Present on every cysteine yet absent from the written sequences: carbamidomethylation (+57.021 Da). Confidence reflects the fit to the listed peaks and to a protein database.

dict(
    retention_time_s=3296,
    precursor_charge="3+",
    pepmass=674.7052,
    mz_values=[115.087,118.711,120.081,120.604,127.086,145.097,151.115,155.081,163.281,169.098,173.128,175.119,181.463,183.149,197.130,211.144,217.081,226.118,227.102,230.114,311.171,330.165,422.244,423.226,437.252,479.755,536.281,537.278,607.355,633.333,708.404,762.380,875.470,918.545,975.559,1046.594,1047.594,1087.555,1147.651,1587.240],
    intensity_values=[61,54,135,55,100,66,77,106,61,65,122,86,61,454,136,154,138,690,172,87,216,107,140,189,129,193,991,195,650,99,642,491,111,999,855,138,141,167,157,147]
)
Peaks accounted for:
127.086	int GP-28
155.081	int GP
175.119	y1
183.149	int PI-28
197.130	int PV
211.144	int PI
226.118	b2
227.102	int PE
230.114	int TAG
311.171	int PVN
422.244	b4
437.252	y3
536.281	b5
607.355	y5
633.333	b6
708.404	y6
762.380	b7
875.470	b8
918.545	y8
975.559	y9
1046.594	y10
1047.594	y10 13C
1087.555	b11-17
1147.651	y11
Candidates, best first:
* PQPVNPELTAGPITGLVYR - 0.99
Mods: none
Chemical formula: C92H148N24O27
Theoretical neutral mass: 2021.0946 Da
Precursor error: -0.4 ppm
Cleavages seen: 13 of 18

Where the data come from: The specimen is from Homo sapiens. For these spectra the fragmentation method was HCD.